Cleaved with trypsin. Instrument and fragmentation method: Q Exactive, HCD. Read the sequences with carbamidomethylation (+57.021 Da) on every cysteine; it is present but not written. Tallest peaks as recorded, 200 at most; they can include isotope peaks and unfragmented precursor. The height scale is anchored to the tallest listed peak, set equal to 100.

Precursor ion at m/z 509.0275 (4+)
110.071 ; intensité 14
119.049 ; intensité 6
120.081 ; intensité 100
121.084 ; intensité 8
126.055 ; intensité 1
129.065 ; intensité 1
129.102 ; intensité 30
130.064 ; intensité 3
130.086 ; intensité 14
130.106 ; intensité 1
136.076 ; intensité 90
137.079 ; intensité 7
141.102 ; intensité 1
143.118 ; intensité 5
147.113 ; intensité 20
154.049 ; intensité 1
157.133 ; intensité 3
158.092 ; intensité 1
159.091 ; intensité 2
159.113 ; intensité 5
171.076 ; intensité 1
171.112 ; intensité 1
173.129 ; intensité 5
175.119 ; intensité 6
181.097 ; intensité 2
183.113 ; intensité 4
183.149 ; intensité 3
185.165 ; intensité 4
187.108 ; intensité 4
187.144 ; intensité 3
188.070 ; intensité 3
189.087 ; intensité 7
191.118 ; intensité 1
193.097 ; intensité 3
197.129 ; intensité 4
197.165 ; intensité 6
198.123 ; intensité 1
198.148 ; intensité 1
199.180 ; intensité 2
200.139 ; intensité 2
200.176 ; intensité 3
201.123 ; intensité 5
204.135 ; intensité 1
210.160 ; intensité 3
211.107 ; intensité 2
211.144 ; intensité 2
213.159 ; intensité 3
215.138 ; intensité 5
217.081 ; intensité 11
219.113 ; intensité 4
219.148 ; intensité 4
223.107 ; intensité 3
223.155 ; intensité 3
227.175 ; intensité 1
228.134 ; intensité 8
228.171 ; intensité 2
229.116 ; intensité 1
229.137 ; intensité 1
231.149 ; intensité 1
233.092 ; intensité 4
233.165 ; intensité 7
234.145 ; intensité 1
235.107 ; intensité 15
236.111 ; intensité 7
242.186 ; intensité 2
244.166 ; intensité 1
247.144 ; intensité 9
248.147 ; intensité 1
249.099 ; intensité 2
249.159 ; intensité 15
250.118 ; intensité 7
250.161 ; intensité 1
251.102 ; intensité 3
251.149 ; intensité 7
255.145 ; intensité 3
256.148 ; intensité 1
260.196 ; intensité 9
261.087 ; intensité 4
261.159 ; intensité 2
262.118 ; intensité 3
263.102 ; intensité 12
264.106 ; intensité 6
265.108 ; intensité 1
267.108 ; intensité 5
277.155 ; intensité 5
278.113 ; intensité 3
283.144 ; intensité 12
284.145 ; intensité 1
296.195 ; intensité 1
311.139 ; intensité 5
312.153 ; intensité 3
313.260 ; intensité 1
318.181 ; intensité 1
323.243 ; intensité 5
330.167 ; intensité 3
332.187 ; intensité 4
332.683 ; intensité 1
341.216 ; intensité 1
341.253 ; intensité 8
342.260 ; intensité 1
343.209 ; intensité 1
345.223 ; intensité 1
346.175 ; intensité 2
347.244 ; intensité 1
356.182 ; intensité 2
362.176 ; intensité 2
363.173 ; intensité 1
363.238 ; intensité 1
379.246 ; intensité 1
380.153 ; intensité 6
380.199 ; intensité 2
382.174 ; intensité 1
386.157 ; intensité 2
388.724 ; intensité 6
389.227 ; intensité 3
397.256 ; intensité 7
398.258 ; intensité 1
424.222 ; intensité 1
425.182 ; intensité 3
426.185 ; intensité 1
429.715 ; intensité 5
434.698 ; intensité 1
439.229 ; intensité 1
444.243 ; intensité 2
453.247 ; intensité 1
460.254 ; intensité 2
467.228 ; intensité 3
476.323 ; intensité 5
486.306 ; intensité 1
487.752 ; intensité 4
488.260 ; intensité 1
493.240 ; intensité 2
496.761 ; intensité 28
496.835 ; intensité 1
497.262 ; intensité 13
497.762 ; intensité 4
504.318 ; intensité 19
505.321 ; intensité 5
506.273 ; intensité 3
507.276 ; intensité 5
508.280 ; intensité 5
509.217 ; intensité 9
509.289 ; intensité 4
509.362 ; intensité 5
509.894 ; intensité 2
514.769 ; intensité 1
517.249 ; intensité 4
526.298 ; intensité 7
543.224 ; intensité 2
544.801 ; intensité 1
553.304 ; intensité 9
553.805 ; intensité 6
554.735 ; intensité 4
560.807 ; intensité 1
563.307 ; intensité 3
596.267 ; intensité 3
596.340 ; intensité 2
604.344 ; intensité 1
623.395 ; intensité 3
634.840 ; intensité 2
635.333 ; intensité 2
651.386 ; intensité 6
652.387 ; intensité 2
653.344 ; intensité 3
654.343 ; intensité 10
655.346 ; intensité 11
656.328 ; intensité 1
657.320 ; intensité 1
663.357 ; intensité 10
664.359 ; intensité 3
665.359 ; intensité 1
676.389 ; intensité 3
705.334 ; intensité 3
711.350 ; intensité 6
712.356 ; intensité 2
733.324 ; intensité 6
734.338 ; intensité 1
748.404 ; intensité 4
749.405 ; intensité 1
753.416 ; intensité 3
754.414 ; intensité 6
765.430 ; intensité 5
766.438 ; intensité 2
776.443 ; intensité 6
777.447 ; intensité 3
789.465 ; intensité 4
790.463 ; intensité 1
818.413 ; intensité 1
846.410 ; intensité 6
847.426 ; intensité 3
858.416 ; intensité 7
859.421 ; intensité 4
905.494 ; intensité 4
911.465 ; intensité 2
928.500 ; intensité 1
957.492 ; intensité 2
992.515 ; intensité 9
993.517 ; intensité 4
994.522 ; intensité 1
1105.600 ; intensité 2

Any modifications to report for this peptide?
No modification to report.

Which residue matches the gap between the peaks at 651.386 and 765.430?
The observed gap, 114.044, agrees with the residue mass of asparagine (N), 114.043.

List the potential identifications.
KVIYFNYLSELHEHLK
ID confidence: firm, 99%

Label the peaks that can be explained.
110.071,immonium H
120.081,immonium F
121.084,immonium F 13C
129.102,y1-H2O
130.086,y1-NH3
130.106,y1-H2O 13C
136.076,immonium Y
137.079,immonium Y 13C
147.113,y1
173.129,int(LS-CO)
183.113,int(LS-H2O)
185.165,int(VI-CO)
189.087,int(SE-CO)
200.176,a2
201.123,int(LS)
210.160,b2-H2O
211.144,b2-NH3
213.159,int(VI)
217.081,int(SE)
223.155,int(LH-CO)
228.171,b2
242.186,y2-H2O
249.099,int(HE-H2O)
249.159,int(IY-CO)
250.118,int(NY-CO)
250.161,int(IY-CO) 13C
251.149,int(LH)
260.196,y2
262.118,int(FN)
267.108,int(HE)
277.155,int(IY)
278.113,int(NY)
283.144,int(YF-CO)
284.145,int(YF-CO) 13C
311.139,int(YF)
312.153,int(LSE-H2O)
313.260,a3
323.243,b3-H2O
330.167,int(LSE)
341.253,b3
342.260,b3 13C
379.246,y3-H2O
388.724,y6^2
389.227,y6^2 13C
397.256,y3
398.258,y3 13C
424.222,int(IYF)
425.182,int(YFN)
426.185,int(YFN) 13C
444.243,y7-H2O^2
453.247,y7^2
467.228,int(SELH)
476.323,a4
486.306,b4-H2O
487.752,y8-H2O^2
496.761,y8^2
497.262,y8^2 13C
497.762,y8^2 13C2
504.318,b4
505.321,b4 13C
517.249,int(LHEH)
526.298,y4
553.304,y9^2
553.805,y9^2 13C
623.395,a5
634.840,y10^2
651.386,b5
652.387,b5 13C
663.357,y5
664.359,y5 13C
665.359,y5 13C2
748.404,b6-NH3
749.405,b6-NH3 13C
765.430,b6
766.438,b6 13C
776.443,y6
777.447,y6 13C
911.465,b7-NH3
928.500,b7
992.515,y8
993.517,y8 13C
994.522,y8 13C2
1105.600,y9

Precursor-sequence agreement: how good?
The calculated m/z comes out at 509.0268, for an error of +1.3 ppm.